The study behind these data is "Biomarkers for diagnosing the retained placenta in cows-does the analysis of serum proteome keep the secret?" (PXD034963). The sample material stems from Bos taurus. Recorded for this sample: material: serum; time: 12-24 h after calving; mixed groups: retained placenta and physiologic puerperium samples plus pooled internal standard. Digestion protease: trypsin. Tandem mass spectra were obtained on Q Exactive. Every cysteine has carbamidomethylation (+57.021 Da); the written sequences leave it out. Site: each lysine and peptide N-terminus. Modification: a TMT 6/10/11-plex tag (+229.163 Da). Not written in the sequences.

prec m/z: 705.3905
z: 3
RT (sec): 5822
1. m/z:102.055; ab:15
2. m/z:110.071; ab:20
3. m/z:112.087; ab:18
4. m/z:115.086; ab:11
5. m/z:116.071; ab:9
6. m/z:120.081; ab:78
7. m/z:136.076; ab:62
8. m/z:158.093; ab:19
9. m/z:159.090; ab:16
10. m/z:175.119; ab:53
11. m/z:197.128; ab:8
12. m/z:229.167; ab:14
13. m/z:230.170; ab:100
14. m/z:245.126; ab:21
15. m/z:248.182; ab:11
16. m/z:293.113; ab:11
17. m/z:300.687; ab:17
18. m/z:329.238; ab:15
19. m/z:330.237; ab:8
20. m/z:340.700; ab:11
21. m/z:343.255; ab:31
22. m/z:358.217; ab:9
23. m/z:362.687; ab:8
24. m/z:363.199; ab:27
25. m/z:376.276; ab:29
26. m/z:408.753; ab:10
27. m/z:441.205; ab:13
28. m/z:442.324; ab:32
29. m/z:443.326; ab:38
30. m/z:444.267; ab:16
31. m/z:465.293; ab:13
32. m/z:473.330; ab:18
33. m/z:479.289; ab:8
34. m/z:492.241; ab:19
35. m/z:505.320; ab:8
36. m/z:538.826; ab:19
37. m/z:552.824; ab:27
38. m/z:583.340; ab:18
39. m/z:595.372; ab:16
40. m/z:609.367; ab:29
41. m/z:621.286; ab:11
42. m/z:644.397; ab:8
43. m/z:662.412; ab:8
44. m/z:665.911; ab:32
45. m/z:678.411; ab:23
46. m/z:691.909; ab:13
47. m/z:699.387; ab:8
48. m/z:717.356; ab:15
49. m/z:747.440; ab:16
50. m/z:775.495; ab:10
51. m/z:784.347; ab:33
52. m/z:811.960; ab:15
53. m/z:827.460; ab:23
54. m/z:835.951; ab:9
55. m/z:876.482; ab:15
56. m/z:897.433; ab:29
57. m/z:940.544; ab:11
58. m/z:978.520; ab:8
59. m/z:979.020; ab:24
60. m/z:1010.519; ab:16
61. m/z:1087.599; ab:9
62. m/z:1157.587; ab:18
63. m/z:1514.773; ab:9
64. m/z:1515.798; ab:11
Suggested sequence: VDRPFLFIIYEETSR
ID confidence: 0.99
Modified residues: only the fixed ones | Theoretical neutral mass: 2113.1411 Da | Mass error: +4.1 ppm | Matched intensity: 63% | Cleavages seen: 11 of 14 | From protein: SERPINA10 protein (SERPINA10, A5PJ69) | Residues: 424-438 | Observed mass: 2113.150 Da
What each peak is: y1 175.119 | y3 363.199 | y4 492.241 | y5 621.286 | y6 784.347 | y7 897.433 | y8 1010.519 | y9 1157.587 | y12 1514.773 | y13^2 835.951 | b1 329.238 | b2 444.267 | b3^2 300.687 | b6^2 479.289 | b7^2 552.824 | b8^2 609.367 | b9^2 665.911 | b10^2 747.440 | b11^2 811.960 | b12^2 876.482 | y1-NH3 158.093 | y2-NH3 245.126 | b3-NH3 583.340 | b4-NH3^2 340.700 | b5-NH3 827.460 | b6-NH3 940.544 | prec-H2O^3 699.387 | YE internal 293.113 | immonium E 102.055 | immonium R-NH3 112.087 | immonium F 120.081 | immonium Y 136.076 | intact tag 230.170